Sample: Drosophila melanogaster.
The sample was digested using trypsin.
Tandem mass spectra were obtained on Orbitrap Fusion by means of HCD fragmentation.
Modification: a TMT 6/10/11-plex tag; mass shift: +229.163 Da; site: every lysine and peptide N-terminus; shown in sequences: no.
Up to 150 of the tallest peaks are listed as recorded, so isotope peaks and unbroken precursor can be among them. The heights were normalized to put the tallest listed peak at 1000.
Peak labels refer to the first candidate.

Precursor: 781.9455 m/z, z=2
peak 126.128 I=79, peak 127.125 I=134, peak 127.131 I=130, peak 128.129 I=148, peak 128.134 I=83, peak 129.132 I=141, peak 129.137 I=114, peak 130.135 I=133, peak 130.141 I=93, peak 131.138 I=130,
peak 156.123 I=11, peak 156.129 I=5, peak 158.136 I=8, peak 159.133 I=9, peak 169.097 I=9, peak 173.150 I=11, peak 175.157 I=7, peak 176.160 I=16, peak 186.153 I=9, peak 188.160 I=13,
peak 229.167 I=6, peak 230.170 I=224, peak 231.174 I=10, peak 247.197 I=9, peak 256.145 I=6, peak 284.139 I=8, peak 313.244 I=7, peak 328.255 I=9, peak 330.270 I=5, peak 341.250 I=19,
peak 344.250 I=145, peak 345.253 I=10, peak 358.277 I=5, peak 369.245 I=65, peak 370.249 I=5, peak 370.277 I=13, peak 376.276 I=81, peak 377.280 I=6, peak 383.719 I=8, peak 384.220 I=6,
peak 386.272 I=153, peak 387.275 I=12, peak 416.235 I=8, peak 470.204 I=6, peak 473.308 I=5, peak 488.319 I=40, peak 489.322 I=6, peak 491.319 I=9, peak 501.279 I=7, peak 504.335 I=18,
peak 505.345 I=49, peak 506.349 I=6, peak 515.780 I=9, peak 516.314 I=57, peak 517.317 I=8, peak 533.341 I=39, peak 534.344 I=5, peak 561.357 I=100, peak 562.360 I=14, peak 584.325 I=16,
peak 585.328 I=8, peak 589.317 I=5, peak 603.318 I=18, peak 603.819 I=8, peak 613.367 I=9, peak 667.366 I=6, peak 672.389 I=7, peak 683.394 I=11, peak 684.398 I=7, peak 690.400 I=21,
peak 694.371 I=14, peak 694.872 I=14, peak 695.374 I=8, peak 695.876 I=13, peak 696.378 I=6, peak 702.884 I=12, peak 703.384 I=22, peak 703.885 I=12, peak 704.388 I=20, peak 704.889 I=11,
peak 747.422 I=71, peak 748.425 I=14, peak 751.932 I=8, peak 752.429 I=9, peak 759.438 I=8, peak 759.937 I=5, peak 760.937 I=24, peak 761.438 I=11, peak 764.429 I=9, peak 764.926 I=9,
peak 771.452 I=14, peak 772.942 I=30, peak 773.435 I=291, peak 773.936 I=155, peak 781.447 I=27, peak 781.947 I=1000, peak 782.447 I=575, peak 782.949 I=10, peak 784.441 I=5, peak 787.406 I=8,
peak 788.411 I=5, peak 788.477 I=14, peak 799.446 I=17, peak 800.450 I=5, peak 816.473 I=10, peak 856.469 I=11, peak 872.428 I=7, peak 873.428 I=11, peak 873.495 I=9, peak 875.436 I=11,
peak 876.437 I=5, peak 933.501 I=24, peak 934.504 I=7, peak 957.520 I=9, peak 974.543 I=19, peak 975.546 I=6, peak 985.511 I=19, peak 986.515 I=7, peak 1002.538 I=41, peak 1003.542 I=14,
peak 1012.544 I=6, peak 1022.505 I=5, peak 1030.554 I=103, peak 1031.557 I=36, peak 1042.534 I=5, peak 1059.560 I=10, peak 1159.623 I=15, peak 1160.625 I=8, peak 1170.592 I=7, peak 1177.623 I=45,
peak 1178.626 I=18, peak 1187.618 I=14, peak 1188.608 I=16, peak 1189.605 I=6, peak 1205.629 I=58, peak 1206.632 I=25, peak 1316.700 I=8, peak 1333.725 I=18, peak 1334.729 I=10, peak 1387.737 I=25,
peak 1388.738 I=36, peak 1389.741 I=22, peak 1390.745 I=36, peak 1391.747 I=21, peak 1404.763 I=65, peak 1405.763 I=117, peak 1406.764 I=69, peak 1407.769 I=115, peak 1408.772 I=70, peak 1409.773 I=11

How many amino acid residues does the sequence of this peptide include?
The peptide has 9 residues.

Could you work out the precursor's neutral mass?
The m/z less the proton mass (1.00728), all multiplied by 2, is 1561.876 Da.

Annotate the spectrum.
376.276	y(1)
504.335	y(2)
561.357	y(3)
690.400	y(4)
747.422	y(5)
933.501	y(6)
1030.554	y(7)
515.780	y(7)++
1177.623	y(8)
589.317	y(8)++
386.272	b(1)
533.341	b(2)
816.473	b(4)
873.495	b(5)
1002.538	b(6)
1059.560	b(7)
1187.618	b(8)
672.389	y(4)-H2O
1012.544	y(7)-H2O
516.314	b(2)-NH3
613.367	b(3)-NH3
799.446	b(4)-NH3
856.469	b(5)-NH3
985.511	b(6)-NH3
1042.534	b(7)-NH3
1170.592	b(8)-NH3
358.277	a(1)
505.345	a(2)
788.477	a(4)
974.543	a(6)
1031.557	a(7)
1159.623	a(8)
772.942	parent-H2O++
773.435	parent-NH3++
781.947	parent++
256.145	internal PW-CO
284.139	internal PW
470.204	internal PWGE
230.170	whole tag
126.128	tag reporter
127.125	tag reporter
127.131	tag reporter
128.129	tag reporter
128.134	tag reporter
129.132	tag reporter
129.137	tag reporter
130.135	tag reporter
130.141	tag reporter
131.138	tag reporter
231.174	whole tag iso1
377.280	y(1) iso1
387.275	b(1) iso1
506.349	a(2) iso1
517.317	b(2)-NH3 iso1
534.344	b(2) iso1
562.360	y(3) iso1
748.425	y(5) iso1
773.936	parent-NH3++ iso1
782.447	parent++ iso1
782.949	parent++ iso2
800.450	b(4)-NH3 iso1
934.504	y(6) iso1
975.546	a(6) iso1
986.515	b(6)-NH3 iso1
1003.542	b(6) iso1
1160.625	a(8) iso1
1178.626	y(8) iso1

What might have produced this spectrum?
RFPWGEGQK
Assignment confidence: very strong, 99%
Could also be: n/a

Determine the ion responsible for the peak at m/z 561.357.
m/z 561.357 is assigned as y(3), that is, the last 3 residues (GQK), charge 1+.

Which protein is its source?
Levy, isoform A (levy, Q9W1N3), residues 84 to 92.